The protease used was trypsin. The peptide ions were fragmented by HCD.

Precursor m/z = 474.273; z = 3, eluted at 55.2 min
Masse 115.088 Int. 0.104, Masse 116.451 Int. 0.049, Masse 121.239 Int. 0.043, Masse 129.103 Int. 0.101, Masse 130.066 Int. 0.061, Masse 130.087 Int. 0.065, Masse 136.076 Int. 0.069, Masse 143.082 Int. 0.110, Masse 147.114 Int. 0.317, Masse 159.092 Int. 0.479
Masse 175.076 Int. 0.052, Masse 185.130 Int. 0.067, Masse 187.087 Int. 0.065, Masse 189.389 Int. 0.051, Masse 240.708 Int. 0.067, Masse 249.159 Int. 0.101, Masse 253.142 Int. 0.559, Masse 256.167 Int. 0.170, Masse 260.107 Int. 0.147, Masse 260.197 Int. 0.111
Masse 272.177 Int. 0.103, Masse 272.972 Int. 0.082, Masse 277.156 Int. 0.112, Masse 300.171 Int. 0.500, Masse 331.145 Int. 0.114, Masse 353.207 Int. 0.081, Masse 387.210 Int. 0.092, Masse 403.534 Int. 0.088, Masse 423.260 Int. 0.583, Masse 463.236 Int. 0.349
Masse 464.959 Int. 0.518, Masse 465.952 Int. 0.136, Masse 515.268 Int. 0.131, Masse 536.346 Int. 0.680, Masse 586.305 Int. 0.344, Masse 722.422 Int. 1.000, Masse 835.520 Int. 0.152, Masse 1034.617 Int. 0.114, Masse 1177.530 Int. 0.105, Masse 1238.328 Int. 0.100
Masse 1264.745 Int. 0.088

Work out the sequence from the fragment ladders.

For the precursor at m/z 474.273 in charge state 3+, the neutral mass is 1419.797 Da.

y ions read from the C-terminal end; the starting point is water plus a proton (19.018):
y1 147.114: +128.096 = K
y2 260.197: +113.083 = L/I
y3 423.260: +163.063 = Y
y4 536.346: +113.086 = L/I
y5 722.422: +186.076 = W
y6 835.520: +113.098 = L/I
y8 1034.617: +199.097 = a gap that may be A + Q (this step gives no order)
Step from the final y ion to the whole peptide (MH+): 386.19 = an open gap

b fragments, read from the N-terminus, starting with one proton (1.007):
b2 143.082: +142.075 = possibly A + A
b3 256.167: +113.085 = L/I
b4 387.210: +131.043 = M
b5 515.268: +128.058 = Q
b6 586.305: +71.037 = A

These singly charged ions give only part of the sequence: <142.075>LMQALWLYLK. I and L are not distinguished.

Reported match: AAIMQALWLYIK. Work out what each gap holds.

Gap 142.075 -> AA (142.074)
Peptide mass: 1419.795 Da (calculated).

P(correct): 0.99
Labelled peaks: 115.09 (a2), 129.10 (y1-H2O), 130.09 (y1-NH3), 136.08 (immonium Y), 143.08 (b2), 147.11 (y1), 159.09 (immonium W), 185.13 (int. AI), 249.16 (int. LY-CO), 256.17 (b3), 260.11 (int. MQ), 260.20 (y2), 272.18 (int. LW-CO), 277.16 (int. LY), 300.17 (int. LW), 331.15 (int. MQA), 353.21 (y5-NH3++), 387.21 (b4), 423.26 (y3), 463.24 (int. WLY), 515.27 (b5), 536.35 (y4), 586.31 (b6), 722.42 (y5), 835.52 (y6), 1034.62 (y8)